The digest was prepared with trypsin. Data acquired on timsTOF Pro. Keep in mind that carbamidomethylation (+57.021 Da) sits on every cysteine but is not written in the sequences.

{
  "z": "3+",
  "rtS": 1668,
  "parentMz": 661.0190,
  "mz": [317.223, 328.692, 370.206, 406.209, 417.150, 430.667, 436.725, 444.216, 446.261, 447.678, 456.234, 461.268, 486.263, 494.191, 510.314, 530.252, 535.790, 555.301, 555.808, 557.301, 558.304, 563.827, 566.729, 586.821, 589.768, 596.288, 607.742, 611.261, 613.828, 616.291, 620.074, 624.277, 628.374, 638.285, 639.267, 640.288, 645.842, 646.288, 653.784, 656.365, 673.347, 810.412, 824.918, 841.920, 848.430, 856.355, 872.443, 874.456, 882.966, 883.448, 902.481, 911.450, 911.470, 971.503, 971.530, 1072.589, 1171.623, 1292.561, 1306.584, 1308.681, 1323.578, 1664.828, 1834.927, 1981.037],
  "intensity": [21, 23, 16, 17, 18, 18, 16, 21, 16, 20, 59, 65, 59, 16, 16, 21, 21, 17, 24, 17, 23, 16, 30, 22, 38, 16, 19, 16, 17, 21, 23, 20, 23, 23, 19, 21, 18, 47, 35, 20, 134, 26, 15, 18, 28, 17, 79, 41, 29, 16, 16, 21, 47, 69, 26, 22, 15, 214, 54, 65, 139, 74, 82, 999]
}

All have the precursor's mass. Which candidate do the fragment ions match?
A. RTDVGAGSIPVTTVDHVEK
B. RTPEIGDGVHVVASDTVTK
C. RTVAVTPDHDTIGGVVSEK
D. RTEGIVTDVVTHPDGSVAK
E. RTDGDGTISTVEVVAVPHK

D fits best. b and y ions that find a matching peak: 1 for A, 1 for B, 2 for C, 20 for D and 1 for E.

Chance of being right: 0.99
Peak annotations: {"317.223": "y3", "328.692": "b6^2", "370.206": "b7-H2O^2", "436.725": "b8^2", "444.216": "b4", "456.234": "y9^2", "461.268": "y5", "486.263": "b9^2", "535.790": "b10^2", "555.301": "y11^2", "557.301": "b5", "628.374": "a6", "645.842": "b12-H2O^2", "656.365": "b6", "673.347": "y7", "810.412": "y8", "872.443": "b8", "911.450": "y9", "971.503": "b9", "1171.623": "b11", "1308.681": "b12", "1664.828": "b16", "1834.927": "b18", "1981.037": "precursor"}